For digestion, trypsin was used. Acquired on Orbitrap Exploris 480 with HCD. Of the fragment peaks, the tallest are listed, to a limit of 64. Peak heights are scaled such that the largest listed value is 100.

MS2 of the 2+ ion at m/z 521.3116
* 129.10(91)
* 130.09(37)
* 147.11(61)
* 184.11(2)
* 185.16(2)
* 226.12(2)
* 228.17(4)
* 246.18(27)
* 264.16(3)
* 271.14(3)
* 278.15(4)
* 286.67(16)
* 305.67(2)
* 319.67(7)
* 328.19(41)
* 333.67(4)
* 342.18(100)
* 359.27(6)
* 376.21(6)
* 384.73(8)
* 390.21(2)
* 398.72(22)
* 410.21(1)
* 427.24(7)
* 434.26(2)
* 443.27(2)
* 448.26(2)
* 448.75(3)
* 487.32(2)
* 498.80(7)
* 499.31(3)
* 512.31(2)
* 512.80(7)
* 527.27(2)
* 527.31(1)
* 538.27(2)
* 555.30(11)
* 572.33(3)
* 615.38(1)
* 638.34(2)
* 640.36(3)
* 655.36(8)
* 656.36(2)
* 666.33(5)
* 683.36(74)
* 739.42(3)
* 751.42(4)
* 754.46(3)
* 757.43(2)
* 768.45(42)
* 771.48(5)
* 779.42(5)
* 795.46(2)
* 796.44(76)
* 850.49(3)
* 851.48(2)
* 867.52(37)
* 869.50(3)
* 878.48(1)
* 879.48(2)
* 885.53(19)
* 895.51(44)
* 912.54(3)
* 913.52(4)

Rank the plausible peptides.
#1 (+57.02)-VNRQQLVK | fairly confident, 90%

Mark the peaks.
b5^2 342.18
a1 129.10
b6 796.44
b5 683.36
y1 147.11
b7 895.51
a6 768.45
y1-NH3 130.09
a7 867.52
y2 246.18
b6^2 398.72
y7 885.53
b4 555.30
a5 655.36
precursor-NH3^2 512.80
b3 427.24
y3 359.27
y6 771.48
b5-NH3 666.33
b6-NH3 779.42
y2-H2O 228.17
b4^2 278.15
b5-NH3^2 333.67
y6-NH3 754.46
b2 271.14
internal NRQQ 527.27
b6-NH3^2 390.21
y4 487.32
y7^2 443.27
b4-NH3 538.27
b7^2 448.26
precursor-H2O^2 512.31
b7-NH3 878.48
y5 615.38
b3-NH3 410.21
a4 527.31

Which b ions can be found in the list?
b2, b3, b4, b5, b6 and b7.